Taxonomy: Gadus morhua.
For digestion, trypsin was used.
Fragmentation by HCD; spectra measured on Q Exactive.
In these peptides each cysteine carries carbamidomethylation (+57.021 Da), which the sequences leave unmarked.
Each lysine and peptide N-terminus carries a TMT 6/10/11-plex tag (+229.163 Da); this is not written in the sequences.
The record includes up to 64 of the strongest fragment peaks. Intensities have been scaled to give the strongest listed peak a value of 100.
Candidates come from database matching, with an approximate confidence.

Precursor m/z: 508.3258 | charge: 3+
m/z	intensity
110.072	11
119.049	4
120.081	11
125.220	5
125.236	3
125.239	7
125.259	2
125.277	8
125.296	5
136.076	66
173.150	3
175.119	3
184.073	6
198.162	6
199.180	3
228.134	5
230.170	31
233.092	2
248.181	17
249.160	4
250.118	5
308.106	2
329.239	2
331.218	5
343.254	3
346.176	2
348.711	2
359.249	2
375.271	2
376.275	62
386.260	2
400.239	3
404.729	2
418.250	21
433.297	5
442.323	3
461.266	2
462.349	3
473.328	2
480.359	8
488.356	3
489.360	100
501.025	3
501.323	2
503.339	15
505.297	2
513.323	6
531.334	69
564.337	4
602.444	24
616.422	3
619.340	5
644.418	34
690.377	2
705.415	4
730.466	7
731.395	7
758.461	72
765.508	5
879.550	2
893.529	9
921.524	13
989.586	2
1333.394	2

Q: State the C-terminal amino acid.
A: Lysine, i.e. K.

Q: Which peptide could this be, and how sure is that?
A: TSIINYLLK
Certainty: high, 99%
Also possible: n/a

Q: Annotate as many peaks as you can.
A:
- imm Y, 136.076
- internal-IN, 228.134
- tag ion, 230.170
- b1, 331.218
- y1-NH3, 359.249
- y1, 376.275
- b2-H2O, 400.239
- b2, 418.250
- y2, 489.360
- a3, 503.339
- b3-H2O, 513.323
- b3, 531.334
- y3, 602.444
- a4, 616.422
- b4, 644.418
- a5, 730.466
- b5, 758.461
- y4, 765.508
- y5, 879.550
- a6, 893.529
- b6, 921.524

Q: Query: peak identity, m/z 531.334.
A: The ion at m/z 531.334 is b3, corresponding to the first 3 residues (TSI), charge 1+.

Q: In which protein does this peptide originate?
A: RRM domain-containing protein (A0A8C4ZRC8), residues 55 to 63.